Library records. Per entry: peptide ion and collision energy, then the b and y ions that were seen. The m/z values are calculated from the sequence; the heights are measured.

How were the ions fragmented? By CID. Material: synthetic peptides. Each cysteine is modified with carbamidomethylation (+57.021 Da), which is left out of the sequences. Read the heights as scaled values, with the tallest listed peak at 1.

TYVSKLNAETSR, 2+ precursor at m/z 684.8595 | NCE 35
262.151|0.02 y2
265.118|0.25 b2
363.199|0.11 y3
364.187|0.10 b3
451.219|0.09 b4
459.754|0.13 y8²⁺
492.241|0.10 y4
503.270|0.32 y9²⁺
552.804|0.68 y10²⁺
554.288|0.03 b10²⁺
563.278|0.16 y5
579.314|0.06 b5
634.336|0.11 y11²⁺
677.321|0.50 y6
692.398|0.09 b6
790.405|1.00 y7
806.441|0.05 b7
877.478|0.03 b8
918.500|0.25 y8
1005.532|0.64 y9
1006.520|0.32 b9
1104.601|0.20 y10
1107.568|0.02 b10

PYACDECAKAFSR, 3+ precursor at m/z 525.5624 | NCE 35
261.123|0.08 b2
262.151|0.03 y2
332.160|0.03 b3
409.219|0.04 y3
420.213|0.03 y7²⁺
480.257|0.10 y4
484.735|0.15 y8²⁺
492.191|0.02 b4
542.248|0.04 y9²⁺
607.218|0.07 b5
608.352|0.05 y5
622.263|0.19 y10²⁺
657.268|0.01 b11²⁺
657.782|1.00 y11²⁺
679.389|0.02 y6
736.261|0.01 b6
739.314|0.43 y12²⁺
839.419|0.01 y7
968.462|0.01 y8

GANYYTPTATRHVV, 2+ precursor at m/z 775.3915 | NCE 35
243.109|0.02 b3
354.214|0.02 y3
406.172|0.04 b4
440.754|0.04 y8²⁺
491.277|0.02 y9²⁺
510.315|0.04 y4
569.235|0.11 b5
572.809|0.04 y10²⁺
611.362|0.11 y5
654.341|0.12 y11²⁺
667.318|0.21 b12²⁺
670.283|0.12 b6
682.399|0.05 y6
711.362|0.15 y12²⁺
716.852|1.00 b13²⁺
746.881|0.02 y13²⁺
783.447|0.03 y7
880.500|0.89 y8
939.421|0.01 b9
981.548|0.49 y9
1144.611|0.26 y10
1196.569|0.06 b11
1307.674|0.02 y11
1333.628|0.02 b12